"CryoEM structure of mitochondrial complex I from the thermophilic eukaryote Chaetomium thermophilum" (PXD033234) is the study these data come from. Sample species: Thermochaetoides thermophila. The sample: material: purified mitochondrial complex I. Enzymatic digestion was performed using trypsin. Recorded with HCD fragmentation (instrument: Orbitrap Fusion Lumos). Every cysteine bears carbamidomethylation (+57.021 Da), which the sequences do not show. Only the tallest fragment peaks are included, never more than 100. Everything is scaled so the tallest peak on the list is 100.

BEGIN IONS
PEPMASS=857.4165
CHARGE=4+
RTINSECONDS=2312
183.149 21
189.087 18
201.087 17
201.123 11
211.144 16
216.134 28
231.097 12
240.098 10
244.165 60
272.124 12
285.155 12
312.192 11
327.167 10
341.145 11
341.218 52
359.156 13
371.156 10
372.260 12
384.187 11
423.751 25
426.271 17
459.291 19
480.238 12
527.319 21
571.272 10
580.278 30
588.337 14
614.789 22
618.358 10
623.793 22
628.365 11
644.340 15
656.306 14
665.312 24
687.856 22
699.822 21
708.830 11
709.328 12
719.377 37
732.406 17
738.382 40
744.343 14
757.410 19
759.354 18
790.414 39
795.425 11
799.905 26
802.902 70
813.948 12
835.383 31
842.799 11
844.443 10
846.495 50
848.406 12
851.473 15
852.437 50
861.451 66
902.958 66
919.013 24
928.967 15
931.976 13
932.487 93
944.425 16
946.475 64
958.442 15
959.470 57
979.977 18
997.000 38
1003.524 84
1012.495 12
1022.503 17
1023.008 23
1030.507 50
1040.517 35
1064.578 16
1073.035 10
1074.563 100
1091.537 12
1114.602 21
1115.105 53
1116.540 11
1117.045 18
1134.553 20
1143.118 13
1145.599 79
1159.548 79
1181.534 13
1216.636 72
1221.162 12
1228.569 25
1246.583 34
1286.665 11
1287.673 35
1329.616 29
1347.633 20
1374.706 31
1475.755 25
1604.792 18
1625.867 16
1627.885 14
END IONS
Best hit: KSPLTTESDAESTSTSTVETSAAAAAAAAMESKPK
Estimated confidence: 99%
Other possibilities: none
Mods: none | Molecular formula: C140H236N38O59S | Theoretical neutral mass: 3425.6356 Da | Precursor error: +0.4 ppm | Bonds covered: 31 of 34 | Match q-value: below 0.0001 | Protein's organism: Chaetomium thermophilum | Observed mass: 3425.637 Da
Interpreted peaks: 183.149 -> int. PL-CO, 189.087 -> int. ST, 201.087 -> int. AE, 201.123 -> int. TV, 211.144 -> int. PL, 216.134 -> b2, 231.097 -> int. TE, 244.165 -> y2, 285.155 -> int. AAAA, 312.192 -> int. PLT, 372.260 -> y3, 426.271 -> b4, 459.291 -> y4, 480.238 -> b9++, 527.319 -> b5, 571.272 -> b11-H2O++, 580.278 -> b11++, 588.337 -> y5, 614.789 -> b12-H2O++, 623.793 -> b12++, 628.365 -> b6, 644.340 -> y14++, 665.312 -> b13-H2O++, 687.856 -> y15++, 708.830 -> b14-H2O++, 709.328 -> b14-H2O++ isotope, 719.377 -> y6, 738.382 -> y16++, 757.410 -> b7, 759.354 -> b15-H2O++, 790.414 -> y7, 802.902 -> y17++, 844.443 -> b8, 852.437 -> y18++, 861.451 -> y8, 902.958 -> y19++, 932.487 -> y9, 946.475 -> y20++, 959.470 -> b9, 997.000 -> y21++, 1003.524 -> y10, 1012.495 -> b10-H2O, 1030.507 -> b10, 1040.517 -> y22++, 1074.563 -> y11, 1134.553 -> y24++, 1145.599 -> y12, 1159.548 -> b11, 1216.636 -> y13, 1228.569 -> b12-H2O, 1246.583 -> b12, 1287.673 -> y14, 1329.616 -> b13-H2O, 1347.633 -> b13, 1374.706 -> y15, 1475.755 -> y16, 1604.792 -> y17